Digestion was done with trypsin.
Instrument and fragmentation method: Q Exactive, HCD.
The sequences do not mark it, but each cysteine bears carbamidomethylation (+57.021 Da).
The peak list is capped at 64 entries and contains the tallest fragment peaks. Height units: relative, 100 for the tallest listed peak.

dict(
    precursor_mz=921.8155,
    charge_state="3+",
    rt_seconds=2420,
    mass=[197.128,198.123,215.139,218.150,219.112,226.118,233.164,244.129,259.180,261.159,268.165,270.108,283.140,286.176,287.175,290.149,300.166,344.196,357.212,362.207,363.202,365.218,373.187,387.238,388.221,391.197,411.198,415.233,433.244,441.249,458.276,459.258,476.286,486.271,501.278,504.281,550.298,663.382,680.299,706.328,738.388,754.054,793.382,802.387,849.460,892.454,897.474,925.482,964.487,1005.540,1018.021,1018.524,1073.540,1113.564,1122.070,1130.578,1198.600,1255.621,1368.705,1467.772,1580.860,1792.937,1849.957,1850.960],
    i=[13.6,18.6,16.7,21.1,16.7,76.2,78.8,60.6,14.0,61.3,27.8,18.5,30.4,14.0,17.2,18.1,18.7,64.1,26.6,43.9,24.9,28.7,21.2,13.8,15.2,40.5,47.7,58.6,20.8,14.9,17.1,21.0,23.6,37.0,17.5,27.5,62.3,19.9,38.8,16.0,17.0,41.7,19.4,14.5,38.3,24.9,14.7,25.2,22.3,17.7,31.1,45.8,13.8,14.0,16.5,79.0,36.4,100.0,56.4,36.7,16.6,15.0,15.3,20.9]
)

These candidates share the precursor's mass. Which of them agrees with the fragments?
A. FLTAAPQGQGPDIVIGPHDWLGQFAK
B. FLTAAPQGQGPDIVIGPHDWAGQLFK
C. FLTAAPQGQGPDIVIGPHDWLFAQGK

A (FLTAAPQGQGPDIVIGPHDWLGQFAK). b and y ions that find a matching peak: 20 for A, 18 for B and 18 for C.

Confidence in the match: 0.99
Matched peaks: 197.128 [internal LT-H2O], 198.123 [internal PQ-CO], 215.139 [internal LT], 218.150 [y2], 219.112 [internal FA], 226.118 [internal PQ], 233.164 [a2], 244.129 [internal TAA], 261.159 [b2], 268.165 [internal IGP], 270.108 [internal GPD], 283.140 [internal PQG], 286.176 [internal LTA], 344.196 [b3-H2O], 357.212 [internal LTAA], 362.207 [b3], 365.218 [y3], 411.198 [internal PQGQ], 415.233 [b4-H2O], 433.244 [b4], 476.286 [a5], 486.271 [b5-H2O], 504.281 [b5], 550.298 [y5], 663.382 [y6], 706.328 [internal PHDWLG], 849.460 [y7], 925.482 [y17(2+)], 964.487 [y8], 1018.021 [y19(2+)], 1018.524 [y19(2+) 13C], 1073.540 [y20-NH3(2+)], 1122.070 [y21-NH3(2+)], 1130.578 [y21(2+)], 1198.600 [y10], 1255.621 [y11], 1368.705 [y12], 1467.772 [y13], 1580.860 [y14], 1792.937 [y16], 1849.957 [y17], 1850.960 [y17 13C]